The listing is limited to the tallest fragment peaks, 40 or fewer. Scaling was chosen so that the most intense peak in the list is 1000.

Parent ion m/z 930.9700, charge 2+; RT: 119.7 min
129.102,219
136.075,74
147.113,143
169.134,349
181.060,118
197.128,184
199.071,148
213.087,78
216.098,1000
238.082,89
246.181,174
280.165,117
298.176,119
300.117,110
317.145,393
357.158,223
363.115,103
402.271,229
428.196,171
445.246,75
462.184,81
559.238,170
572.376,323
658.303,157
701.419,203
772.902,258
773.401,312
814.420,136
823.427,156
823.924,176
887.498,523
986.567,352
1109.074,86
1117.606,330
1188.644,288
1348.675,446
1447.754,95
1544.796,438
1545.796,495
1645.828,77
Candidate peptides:
#1 SQTPVC(cam)AMVWEGLGVVK	0.99
PTMs: carbamidomethylation on C6
Molecular formula: C82H133N21O24S2
Calculated monoisotopic mass: 1859.9274 Da
Error: -1.0 ppm
Intensity explained: 94%
Backbone bonds with an ion: 13 of 16
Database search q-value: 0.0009
Taxon: Nematostella vectensis
Labelled peaks:
216.10  b2
887.50  y8
1545.80  y14 13C
1348.68  y12
1544.80  y14
317.15  b3
986.57  y9
169.13  internal PV-CO
1117.61  y10
572.38  y6
773.40  y14^2+ 13C
1188.64  y11
772.90  y14^2+
402.27  y4
357.16  internal PVC(cam)
129.10  y1-H2O
701.42  y7
197.13  internal PV
823.92  y15^2+ 13C
246.18  y2
428.20  internal PVC(cam)A
559.24  internal PVC(cam)AM
658.30  internal PVC(cam)AMV
823.43  y15^2+
199.07  b2-NH3
147.11  y1
814.42  y15-H2O^2+
298.18  internal TPV
280.17  internal TPV-H2O
300.12  b3-NH3
363.12  internal C(cam)AM
1447.75  y13
462.18  internal VC(cam)AM

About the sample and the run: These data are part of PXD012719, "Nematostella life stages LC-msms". The sample comes from Nematostella vectensis. Protease used: trypsin. Setup: Q Exactive, HCD.